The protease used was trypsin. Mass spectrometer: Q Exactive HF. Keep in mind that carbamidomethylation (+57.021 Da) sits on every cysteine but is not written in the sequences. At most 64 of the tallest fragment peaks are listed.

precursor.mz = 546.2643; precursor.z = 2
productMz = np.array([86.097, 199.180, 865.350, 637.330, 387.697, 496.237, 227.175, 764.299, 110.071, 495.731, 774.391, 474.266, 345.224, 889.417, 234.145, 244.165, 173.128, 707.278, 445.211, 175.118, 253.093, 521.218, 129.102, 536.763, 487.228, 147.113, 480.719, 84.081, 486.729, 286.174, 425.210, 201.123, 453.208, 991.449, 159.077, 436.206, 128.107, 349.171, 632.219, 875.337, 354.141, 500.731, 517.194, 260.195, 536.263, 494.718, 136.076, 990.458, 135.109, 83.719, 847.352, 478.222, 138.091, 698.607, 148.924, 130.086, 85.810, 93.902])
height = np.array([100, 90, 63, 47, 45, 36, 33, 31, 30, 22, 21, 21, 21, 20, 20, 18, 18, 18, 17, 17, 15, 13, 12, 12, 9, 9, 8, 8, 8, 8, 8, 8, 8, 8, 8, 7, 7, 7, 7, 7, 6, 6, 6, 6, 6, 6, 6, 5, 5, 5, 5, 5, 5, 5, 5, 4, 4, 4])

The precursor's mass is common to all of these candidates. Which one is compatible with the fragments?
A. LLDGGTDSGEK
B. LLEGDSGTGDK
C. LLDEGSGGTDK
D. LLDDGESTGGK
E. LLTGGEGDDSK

E, peptide LLTGGEGDDSK.

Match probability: 0.99
Annotation: imm(K-17) (84.08) | imm(L/I) (86.10) | y1-18 (129.10) | y1-17 (130.09) | y1 (147.11) | int TG (159.08) | a2 (199.18) | b2 (227.18) | y2 (234.15) | y3 (349.17) | y7^2 (354.14) | y10-18^2 (480.72) | y5 (521.22) | y7 (707.28) | y8 (764.30) | y9-18 (847.35) | y9 (865.35)
Likely also present: VTDHYEGLR [z=2] - y1 (175.12) | b2 (201.12) | y3 (345.22) | b4 (453.21) | y4 (474.27) | y5 (637.33) | y6 (774.39) | y7 (889.42) | y8 (990.46)